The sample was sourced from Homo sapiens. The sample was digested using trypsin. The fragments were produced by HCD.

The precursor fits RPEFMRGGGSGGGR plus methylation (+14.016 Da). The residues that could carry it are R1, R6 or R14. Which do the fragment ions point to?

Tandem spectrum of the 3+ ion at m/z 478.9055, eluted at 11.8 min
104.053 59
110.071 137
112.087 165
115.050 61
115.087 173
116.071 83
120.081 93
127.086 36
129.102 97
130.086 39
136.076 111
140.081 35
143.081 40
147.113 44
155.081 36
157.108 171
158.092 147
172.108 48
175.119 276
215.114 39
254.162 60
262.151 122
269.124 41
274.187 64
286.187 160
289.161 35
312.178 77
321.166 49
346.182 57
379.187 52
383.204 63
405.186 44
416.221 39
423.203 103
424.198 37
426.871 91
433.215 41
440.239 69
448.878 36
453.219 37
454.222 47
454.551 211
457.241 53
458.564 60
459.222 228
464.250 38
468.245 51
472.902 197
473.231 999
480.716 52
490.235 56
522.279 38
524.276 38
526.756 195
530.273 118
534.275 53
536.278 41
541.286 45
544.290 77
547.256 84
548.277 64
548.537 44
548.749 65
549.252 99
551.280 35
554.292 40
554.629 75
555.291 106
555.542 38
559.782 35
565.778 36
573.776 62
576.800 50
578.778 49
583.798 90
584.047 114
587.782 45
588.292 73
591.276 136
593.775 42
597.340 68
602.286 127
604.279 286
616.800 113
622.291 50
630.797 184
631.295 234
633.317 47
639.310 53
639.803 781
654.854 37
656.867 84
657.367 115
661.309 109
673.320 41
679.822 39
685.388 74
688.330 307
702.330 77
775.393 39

It sits on R6: RPEFMR[+14.0157]GGGSGGGR. With the modification on R6 there is a fit to y11²⁺ at 526.756, y12²⁺ at 591.276 and y13²⁺ at 639.803; with it on R1 there is not. For y1 at 175.119, b12²⁺ at 602.286 and y8 at 604.279, R6 gives a match and placement on R14 gives none.

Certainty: secure, 99%
Fragment ions:
104.053	Imm-M
112.087	Imm-R-NH3
115.050	int GG
120.081	Imm-F
157.108	y1-H2O
158.092	y1-NH3
175.119	y1
215.114	y2-NH3
254.162	b2
289.161	y3
346.182	y4
379.187	y9-NH3²⁺
383.204	b3
416.221	b6²⁺
426.871	y13³⁺
433.215	y5
453.219	y10²⁺
472.902	parent-H2O³⁺
490.235	y6
526.756	y11²⁺
530.273	b4
547.256	y7
573.776	b11²⁺
591.276	y12²⁺
593.775	b12-NH3²⁺
602.286	b12²⁺
604.279	y8
622.291	b13-NH3²⁺
630.797	b13²⁺
631.295	y13-NH3²⁺
633.317	a5
639.803	y13²⁺
661.309	b5